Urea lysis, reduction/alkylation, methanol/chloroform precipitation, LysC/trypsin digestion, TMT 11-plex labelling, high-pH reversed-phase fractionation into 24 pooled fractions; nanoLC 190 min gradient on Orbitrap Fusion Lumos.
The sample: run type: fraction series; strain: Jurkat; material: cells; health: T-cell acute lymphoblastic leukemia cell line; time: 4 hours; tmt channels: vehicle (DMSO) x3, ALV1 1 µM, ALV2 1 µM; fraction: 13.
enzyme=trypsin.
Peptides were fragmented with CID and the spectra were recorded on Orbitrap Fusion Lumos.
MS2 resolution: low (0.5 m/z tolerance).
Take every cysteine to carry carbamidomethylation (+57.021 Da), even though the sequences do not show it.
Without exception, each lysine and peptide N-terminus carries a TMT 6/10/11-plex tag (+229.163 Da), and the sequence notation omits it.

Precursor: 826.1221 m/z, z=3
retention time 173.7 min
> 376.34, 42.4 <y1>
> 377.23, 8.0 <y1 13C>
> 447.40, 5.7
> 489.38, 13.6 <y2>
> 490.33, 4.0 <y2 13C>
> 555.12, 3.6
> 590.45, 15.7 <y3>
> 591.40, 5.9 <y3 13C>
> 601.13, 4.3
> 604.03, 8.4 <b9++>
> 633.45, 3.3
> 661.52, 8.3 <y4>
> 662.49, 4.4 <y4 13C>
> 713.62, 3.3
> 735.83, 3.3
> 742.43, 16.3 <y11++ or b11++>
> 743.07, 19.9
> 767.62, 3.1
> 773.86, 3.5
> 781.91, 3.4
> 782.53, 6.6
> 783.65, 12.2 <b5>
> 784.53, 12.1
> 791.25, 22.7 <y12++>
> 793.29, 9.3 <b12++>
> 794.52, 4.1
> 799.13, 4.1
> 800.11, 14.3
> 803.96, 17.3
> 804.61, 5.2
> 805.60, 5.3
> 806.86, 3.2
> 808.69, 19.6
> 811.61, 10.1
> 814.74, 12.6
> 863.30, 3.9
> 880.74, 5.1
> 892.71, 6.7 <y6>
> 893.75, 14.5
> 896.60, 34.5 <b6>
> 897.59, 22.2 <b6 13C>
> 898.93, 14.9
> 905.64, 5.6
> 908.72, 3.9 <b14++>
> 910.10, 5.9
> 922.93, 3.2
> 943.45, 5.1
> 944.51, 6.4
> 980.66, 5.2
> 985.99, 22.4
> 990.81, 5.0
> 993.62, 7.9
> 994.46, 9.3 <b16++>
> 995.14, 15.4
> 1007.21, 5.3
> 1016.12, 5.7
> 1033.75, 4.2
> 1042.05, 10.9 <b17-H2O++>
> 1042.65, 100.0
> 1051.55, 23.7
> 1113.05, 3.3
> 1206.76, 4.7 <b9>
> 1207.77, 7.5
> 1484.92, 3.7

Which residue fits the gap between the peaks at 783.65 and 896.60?
The gap is 112.95, which matches leucine or isoleucine (L/I), residue mass 113.08.

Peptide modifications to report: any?
The answer is no.

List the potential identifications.
EPVEVLPNVNYTACATLK - 99%

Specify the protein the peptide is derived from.
BTB/POZ domain-containing protein 2 (BTBD2, Q9BX70), residues 455 to 472.

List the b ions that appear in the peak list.
b5, b6, b9, b12, b14 and b16.

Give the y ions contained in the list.
y1, y2, y3, y4, y6 and y12.

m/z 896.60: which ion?
The peak at m/z 896.60 comes from b6, that is, the first 6 residues (EPVEVL), charge 1+.